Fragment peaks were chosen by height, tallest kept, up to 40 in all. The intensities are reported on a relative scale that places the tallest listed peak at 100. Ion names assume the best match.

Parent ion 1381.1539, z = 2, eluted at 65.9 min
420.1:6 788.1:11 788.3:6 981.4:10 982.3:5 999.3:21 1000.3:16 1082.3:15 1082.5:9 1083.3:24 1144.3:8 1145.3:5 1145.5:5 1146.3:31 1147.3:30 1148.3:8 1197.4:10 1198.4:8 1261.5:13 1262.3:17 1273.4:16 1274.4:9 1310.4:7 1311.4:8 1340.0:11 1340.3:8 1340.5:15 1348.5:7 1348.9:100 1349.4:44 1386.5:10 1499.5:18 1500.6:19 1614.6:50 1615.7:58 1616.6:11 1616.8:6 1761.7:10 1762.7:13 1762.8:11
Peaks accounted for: b(1) (420.1) | y(6) (788.1) | b(6) (981.4) | y(8) (999.3) | y(8) isotope (1000.3) | b(7) (1144.3) | b(7) isotope (1145.3) | y(9) (1146.3) | y(10) (1261.5) | b(8) (1273.4) | b(8) isotope (1274.4) | b(9) (1386.5) | b(10) (1499.5) | b(10) isotope (1500.6) | b(11) (1614.6) | b(11) isotope (1615.7) | y(13) (1616.6) | b(12) (1761.7) | y(14)-NH3 (1762.7)
Interpretation: (tmtpro)-DQQSAFYEILN(deam)M(ox)PNLNEEQR with an M+1 precursor (0.35) or (tmtpro)-DQ(deam)QSAFYEILN(deam)M(ox)PNLNEEQR (0.20) or (tmtpro)-DQQ(deam)SAFYEILN(deam)M(ox)PNLNEEQR (0.15) or (tmtpro)-DQQSAFYEILN(deam)M(ox)PN(deam)LNEEQR (0.10)

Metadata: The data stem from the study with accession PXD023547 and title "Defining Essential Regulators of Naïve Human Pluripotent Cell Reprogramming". Taxonomy: Homo sapiens. The sample: material: pluripotent stem cell chromatin; extract: anti-PCGF3+5 chromatin immunoprecipitation (RIME). The digestion used trypsin. Tandem mass spectra were obtained on Orbitrap Fusion Lumos by means of CID fragmentation. The fragment scans are low resolution (about ±0.5 m/z).